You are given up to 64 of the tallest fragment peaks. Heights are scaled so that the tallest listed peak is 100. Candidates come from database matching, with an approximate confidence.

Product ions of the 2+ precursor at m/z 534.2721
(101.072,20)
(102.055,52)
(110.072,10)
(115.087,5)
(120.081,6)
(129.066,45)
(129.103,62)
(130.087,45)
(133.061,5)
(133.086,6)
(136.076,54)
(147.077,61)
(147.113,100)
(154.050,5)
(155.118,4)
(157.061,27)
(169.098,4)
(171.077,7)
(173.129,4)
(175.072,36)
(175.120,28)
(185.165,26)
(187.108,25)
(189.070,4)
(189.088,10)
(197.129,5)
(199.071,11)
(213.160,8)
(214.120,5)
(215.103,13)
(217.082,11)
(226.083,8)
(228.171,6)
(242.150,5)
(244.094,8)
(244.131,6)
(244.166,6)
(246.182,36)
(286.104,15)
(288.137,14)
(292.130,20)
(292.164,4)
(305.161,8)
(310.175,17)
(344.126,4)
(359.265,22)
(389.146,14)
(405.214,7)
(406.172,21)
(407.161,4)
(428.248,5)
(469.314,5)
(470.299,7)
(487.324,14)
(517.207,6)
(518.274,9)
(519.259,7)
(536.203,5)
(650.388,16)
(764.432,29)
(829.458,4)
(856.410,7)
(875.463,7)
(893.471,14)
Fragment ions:
| m/z | ion |
|---|---|
| 147.113 | y1 |
| 129.103 | y1-H2O |
| 147.077 | a2 |
| 136.076 | immonium Y |
| 102.055 | immonium E |
| 130.087 | y1-NH3 |
| 175.072 | b2 |
| 246.182 | y2 |
| 764.432 | y6 |
| 157.061 | b2-H2O |
| 185.165 | int IV-CO |
| 359.265 | y3 |
| 406.172 | int NYQ |
| 292.130 | int YQ |
| 101.072 | immonium Q |
| 650.388 | y5 |
| 286.104 | b3-H2O |
| 893.471 | y7 |
| 487.324 | y4 |
| 217.082 | int SE |
| 199.071 | int SE-H2O |
| 189.088 | int SE-CO |
| 244.094 | int EN |
| 226.083 | int EN-H2O |
| 213.160 | int IV |
| 875.463 | y7-H2O |
| 519.259 | int NYQI |
| 405.214 | int YQI |
| 470.299 | y4-NH3 |
| 228.171 | y2-H2O |
| 244.166 | y4++ |
| 469.314 | y4-H2O |
| 242.150 | int QI |
Assignment: SSENYQIVK
Assignment confidence: near certain
Chemical formula: C46H74N12O17
Share of listed intensity explained: 73%
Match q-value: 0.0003
Observed mass: 1066.530 Da
Residues whose order the peaks leave open: none

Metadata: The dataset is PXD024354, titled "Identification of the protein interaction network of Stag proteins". The origin of the sample is Homo sapiens. Recorded for this sample: strain: HCT116 RAD21-mAID-mClover OsTIR1; material: chromatin-bound protein immunoprecipitate. Enzyme: trypsin. The instrument used was Q Exactive. The software merged each recognised isotope cluster into one peak at charge 1.